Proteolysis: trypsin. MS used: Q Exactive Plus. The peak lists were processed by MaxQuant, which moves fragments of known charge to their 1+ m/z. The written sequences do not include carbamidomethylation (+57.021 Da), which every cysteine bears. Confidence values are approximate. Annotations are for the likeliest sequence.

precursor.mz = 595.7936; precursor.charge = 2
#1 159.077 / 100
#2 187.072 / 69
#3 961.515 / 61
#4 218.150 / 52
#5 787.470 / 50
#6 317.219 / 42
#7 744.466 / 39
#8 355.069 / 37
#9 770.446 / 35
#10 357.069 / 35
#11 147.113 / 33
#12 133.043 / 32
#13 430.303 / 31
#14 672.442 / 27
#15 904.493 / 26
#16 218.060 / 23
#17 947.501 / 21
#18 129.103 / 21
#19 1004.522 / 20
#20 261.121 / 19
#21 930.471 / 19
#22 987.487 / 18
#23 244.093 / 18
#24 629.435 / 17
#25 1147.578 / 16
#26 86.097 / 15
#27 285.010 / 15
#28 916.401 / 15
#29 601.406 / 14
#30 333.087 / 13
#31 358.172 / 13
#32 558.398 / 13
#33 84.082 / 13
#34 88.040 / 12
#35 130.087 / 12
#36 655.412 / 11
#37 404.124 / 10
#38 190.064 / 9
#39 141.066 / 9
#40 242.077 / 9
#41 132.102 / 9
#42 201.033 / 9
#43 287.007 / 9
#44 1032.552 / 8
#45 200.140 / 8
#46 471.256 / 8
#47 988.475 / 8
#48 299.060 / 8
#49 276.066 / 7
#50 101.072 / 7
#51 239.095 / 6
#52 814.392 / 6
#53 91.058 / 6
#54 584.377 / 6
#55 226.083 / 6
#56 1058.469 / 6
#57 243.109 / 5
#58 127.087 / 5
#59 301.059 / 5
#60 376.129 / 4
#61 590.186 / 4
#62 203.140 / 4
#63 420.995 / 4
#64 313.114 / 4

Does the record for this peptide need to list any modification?
Yes, as follows: carbamylation on K7.

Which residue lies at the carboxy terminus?
That is lysine (K).

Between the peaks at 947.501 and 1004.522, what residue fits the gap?
A residue mass of 57.021, that of glycine (G), matches the observed gap of 57.021.

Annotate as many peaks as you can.
y1 +K 147.113, y2 +A 218.150, y3 +V 317.219, y4 +I 430.303, y5 +K(carb) 601.406, y6 +A 672.442, y7 +D 787.470, y8 +C 947.501, y9 +G 1004.522, b2 +DA 187.072, b3 +G 244.093, b4 +C 404.124, b6 +DA 590.186, y1-H2O 129.103, y1-NH3 130.087, y2-H2O 200.140, y5-NH3 584.377, y6-NH3 655.412, y7-NH3 770.446, y8-NH3 930.471, y9-NH3 987.487, b3-H2O 226.083, a1 88.040, a2 159.077, a4 376.129, internal GC-CO 190.064, internal GC 218.060, internal CD 276.066, internal GCD 333.087, internal DAK(carb) 358.172, internal DAK(carb)I 471.256, immonium K-NH3 84.082, immonium L/I 86.097, immonium C(cam) 133.043

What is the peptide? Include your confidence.
DAGCDAK(carb)IVAK - good

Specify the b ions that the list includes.
b2, b3, b4 and b6.

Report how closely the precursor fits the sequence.
The calculated m/z equals 595.7953; accordingly, the error equals -2.9 ppm.

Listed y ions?
y1, y2, y3, y4, y5, y6, y7, y8 and y9.

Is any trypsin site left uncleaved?
No, none.